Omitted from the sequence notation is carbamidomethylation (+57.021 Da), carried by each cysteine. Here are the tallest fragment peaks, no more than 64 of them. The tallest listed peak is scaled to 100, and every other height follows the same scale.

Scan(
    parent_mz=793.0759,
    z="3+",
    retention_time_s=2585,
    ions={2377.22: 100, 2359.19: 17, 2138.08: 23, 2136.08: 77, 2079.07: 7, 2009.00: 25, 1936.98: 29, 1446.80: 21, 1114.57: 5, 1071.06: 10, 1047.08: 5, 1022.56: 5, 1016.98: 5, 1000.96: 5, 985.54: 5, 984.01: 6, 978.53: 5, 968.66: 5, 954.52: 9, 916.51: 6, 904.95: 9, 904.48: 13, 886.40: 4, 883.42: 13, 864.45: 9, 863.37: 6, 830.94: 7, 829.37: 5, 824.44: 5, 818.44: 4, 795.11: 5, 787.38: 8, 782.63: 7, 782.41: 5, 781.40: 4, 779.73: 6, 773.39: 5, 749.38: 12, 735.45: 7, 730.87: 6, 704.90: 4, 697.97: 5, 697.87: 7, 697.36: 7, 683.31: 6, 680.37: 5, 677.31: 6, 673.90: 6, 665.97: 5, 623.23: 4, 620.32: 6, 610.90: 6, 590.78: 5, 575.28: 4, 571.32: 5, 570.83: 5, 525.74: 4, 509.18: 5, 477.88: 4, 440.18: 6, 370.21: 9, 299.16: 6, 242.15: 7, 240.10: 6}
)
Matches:
1. LQGAAEFVDSFARPELALSAER [99%]
Modified residues: none
Chemical formula: C105H165N29O34
Calculated mass: 2376.2074 Da
Precursor error: -0.6 ppm
Intensity explained: 41%
Cleavages seen: 10 of 21
From protein: DNA helicase RecQ (CCNA_03578, A0A0H3CDG4)
Location: 198-219
Marked peaks: parent 2377.22 | y20 2136.08 | y17 1936.98 | y16²⁺ 904.48 | b4 370.21 | y19 2079.07 | y15²⁺ 830.94 | y10²⁺ 571.32 | y12²⁺ 680.37 | y9 985.54 | y14²⁺ 781.40

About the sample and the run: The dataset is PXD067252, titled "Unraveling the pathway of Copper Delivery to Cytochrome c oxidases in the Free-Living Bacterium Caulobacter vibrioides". Sample source (organism): Caulobacter vibrioides NA1000. Sample conditions: strain: NA1000; material: whole cells. Digestion of the proteins employed trypsin. Run on timsTOF Pro.